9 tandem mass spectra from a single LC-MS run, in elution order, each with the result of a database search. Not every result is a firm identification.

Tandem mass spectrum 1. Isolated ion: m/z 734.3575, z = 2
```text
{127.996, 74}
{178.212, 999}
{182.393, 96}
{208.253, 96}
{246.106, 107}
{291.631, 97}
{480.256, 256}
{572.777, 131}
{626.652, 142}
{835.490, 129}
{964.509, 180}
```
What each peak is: 480.256 y4 | 835.490 y6 | 964.509 y7 | 246.106 int ASS
Top candidate: EASSEELK(gg)AAYR, 90%
Modifications: a diglycine remnant of ubiquitin on K8; Mass error: +0.2 ppm; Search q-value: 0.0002; Species: Homo sapiens; Precursor neutral mass: 1466.700 Da; Stretches of unproven order: E1-E5, L7-K8, A9-R12

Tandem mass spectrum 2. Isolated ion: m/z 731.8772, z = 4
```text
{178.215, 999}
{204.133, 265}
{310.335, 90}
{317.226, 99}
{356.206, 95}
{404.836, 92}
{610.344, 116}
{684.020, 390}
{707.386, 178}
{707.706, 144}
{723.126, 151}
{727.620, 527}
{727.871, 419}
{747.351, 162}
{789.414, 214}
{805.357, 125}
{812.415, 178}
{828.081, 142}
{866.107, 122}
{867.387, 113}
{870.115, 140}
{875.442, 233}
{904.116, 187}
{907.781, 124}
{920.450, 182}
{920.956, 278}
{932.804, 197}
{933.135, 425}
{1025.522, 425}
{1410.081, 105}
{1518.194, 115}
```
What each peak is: 204.133 y2 | 805.357 y7 | 812.415 y13 2+ | 920.450 y15 2+ | 1025.522 y17 2+ | 684.020 y17 3+ | 789.414 y20 3+ | 932.804 y24 3+ | 747.351 b7 | 875.442 b8 | 707.386 b18 3+ | 907.781 b23 3+ | 727.620 p-NH3 4+ | 727.871 p-NH3 4+ M+1 | 920.956 y15 2+ M+1 | 933.135 y24 3+ M+1
Top candidate: KSDLDTSKPLSEK(gg)PITHKVEEEDGK, 65%; KSDLDTSKPLSEKPITHK(gg)VEEEDGK, 25%
Species: Homo sapiens; Precursor neutral mass: 2923.480 Da

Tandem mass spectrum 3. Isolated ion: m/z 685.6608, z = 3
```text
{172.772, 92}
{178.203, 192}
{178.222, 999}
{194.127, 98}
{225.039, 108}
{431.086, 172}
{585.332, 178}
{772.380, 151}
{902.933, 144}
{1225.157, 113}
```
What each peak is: 585.332 y5 | 772.380 y12 2+ | 902.933 y14 2+
Top candidate: YSNFYNK(gg)SQSHPALER, 60%
Precursor neutral mass: 2053.961 Da

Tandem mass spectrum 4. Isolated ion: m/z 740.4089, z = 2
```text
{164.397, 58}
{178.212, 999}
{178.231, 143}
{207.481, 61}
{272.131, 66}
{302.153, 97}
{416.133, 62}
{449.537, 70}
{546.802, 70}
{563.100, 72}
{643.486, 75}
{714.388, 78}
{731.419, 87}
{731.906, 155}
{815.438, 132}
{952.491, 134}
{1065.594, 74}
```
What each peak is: 714.388 y6 | 815.438 y7 | 952.491 y8 | 302.153 b3
Top candidate: AVMLLHTHTITSR, 90%
Modifications: none; Mass error: +0.3 ppm; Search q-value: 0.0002; Species: Homo sapiens; Precursor neutral mass: 1478.803 Da; Stretches of unproven order: A1-M3, H8-R13

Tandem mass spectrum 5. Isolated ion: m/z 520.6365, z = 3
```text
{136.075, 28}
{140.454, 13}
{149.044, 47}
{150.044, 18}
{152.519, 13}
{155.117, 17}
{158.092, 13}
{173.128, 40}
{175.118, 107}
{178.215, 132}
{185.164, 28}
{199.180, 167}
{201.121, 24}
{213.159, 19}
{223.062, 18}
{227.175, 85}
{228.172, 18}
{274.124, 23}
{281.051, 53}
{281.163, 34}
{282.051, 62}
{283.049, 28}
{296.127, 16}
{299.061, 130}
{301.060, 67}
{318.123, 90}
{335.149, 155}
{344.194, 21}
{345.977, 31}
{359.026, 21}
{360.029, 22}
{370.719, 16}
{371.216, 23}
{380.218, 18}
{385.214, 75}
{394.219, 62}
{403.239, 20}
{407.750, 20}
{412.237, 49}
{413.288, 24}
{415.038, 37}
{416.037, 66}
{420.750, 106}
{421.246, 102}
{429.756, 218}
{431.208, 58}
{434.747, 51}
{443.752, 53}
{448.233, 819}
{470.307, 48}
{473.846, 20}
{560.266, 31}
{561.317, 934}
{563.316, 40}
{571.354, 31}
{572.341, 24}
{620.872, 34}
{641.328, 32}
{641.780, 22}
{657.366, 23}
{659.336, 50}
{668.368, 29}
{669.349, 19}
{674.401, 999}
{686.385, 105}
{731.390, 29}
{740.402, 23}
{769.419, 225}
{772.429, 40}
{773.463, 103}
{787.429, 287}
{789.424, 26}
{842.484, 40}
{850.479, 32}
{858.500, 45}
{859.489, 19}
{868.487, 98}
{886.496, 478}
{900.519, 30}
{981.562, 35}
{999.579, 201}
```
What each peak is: 175.118 y1 | 335.149 y2 | 448.233 y3 | 561.317 y4 | 281.163 y4 2+ | 674.401 y5 | 773.463 y6 | 228.172 b2 | 470.307 b3 | 571.354 b4 | 686.385 b5 | 787.429 b6 | 394.219 b6 2+ | 886.496 b7 | 443.752 b7 2+ | 999.579 b8 | 158.092 y1-NH3 | 318.123 y2-NH3 | 431.208 y3-NH3 | 668.368 b5-H2O | 669.349 b5-NH3 | 769.419 b6-H2O | 385.214 b6-H2O 2+ | 868.487 b7-H2O | 434.747 b7-H2O 2+ | 981.562 b8-H2O | 858.500 a7 | 173.128 int TV-CO | 185.164 int VL-CO | 199.180 int LI-CO | 201.121 int TV | 213.159 int VL | 227.175 int LI | 274.124 int LC(cam) | 344.194 int K(gg)T | 560.266 int K(gg)TDT
Top candidate: KVK(gg)TDTVLILC(cam)R, 95%; K(gg)VKTDTVLILC(cam)R, 5%
Modifications: a diglycine remnant of ubiquitin on K3 and carbamidomethylation on C11; Mass error: +0.8 ppm; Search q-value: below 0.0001; Species: Homo sapiens; Precursor neutral mass: 1558.888 Da; Stretches of unproven order: K1-V2

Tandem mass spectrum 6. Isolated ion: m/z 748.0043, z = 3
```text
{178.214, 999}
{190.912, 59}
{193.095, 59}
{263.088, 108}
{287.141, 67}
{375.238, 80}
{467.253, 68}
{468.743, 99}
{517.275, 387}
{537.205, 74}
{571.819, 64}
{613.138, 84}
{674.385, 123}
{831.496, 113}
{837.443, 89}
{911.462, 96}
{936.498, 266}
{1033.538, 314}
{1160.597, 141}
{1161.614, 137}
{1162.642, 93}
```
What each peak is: 936.498 y8 | 468.743 y8 2+ | 1033.538 y9 | 517.275 y9 2+ | 193.095 a2
Top candidate: GYK(gg)MDAPDGC(cam)PPAVYEVMK, 60%
Precursor neutral mass: 2240.991 Da

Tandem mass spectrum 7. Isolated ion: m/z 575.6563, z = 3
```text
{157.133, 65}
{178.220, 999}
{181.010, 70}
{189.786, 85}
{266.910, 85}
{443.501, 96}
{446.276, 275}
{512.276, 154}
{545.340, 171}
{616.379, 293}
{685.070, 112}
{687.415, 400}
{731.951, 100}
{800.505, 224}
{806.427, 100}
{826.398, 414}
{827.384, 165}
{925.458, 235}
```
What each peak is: 446.276 y3 | 545.340 y4 | 616.379 y5 | 687.415 y6 | 800.505 y7 | 512.276 b5 | 826.398 b8 | 925.458 b9
Top candidate: SPVEVAQDVLAAVGK(gg)K, 90%
Modifications: a diglycine remnant of ubiquitin on K15; Mass error: +0.1 ppm; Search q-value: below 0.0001; Species: Homo sapiens; Precursor neutral mass: 1723.947 Da; Stretches of unproven order: S1-V5, A6-D8, G14-K16

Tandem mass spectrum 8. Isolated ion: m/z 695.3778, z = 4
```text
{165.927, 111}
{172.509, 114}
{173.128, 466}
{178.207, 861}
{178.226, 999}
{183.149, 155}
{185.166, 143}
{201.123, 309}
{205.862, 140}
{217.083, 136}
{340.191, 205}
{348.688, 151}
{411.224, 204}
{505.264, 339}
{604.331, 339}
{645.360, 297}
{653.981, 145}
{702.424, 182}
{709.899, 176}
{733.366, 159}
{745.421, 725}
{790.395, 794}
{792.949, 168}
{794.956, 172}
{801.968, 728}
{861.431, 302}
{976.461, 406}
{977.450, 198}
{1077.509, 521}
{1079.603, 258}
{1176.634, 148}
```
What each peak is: 505.264 y5 | 604.331 y6 | 733.366 y7 | 790.395 y8 | 861.431 y9 | 976.461 y10 | 1077.509 y11 | 201.123 b2 | 1079.603 b9 | 709.899 b12 2+ | 745.421 b13 2+ | 801.968 b14 2+ | 792.949 b14-H2O 2+ | 173.128 a2 | 217.083 int TD | 411.224 int PLEA
Top candidate: TVLSSHK(gg)VLPLEALVTDAGEVTEAGK, 90%
Modifications: a diglycine remnant of ubiquitin on K7; Mass error: +0.4 ppm; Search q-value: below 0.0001; Species: Homo sapiens; Precursor neutral mass: 2777.482 Da; Stretches of unproven order: T1-V2, L3-L9, P10-E12, T22-K26

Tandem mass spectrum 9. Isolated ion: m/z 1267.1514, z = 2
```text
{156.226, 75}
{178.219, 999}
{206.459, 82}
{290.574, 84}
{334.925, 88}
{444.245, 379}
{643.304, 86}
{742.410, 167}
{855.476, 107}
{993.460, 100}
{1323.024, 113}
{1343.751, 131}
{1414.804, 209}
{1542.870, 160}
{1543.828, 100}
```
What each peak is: 444.245 y4 | 742.410 y7 | 1343.751 y12 | 1414.804 y13 | 1542.870 y14 | 643.304 b11-H2O 2+
Top candidate: NFSGK(gg)DDIQALDIFLANLPEAK, 60%
Precursor neutral mass: 2532.288 Da

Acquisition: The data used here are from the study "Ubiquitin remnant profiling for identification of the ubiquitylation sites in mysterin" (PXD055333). Derived from Homo sapiens. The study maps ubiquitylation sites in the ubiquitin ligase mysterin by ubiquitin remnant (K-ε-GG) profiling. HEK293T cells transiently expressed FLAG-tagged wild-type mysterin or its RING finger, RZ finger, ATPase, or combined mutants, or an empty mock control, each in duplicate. The sample: strain: HEK293T; material: cells; genotype: mysterin RZ finger mutant (H4509A) overexpression; extract: K-ε-GG ubiquitin remnant peptide enrichment. The proteins had been digested by trypsin. The fragmentation method was HCD, and the measurements were made on Orbitrap Fusion Lumos.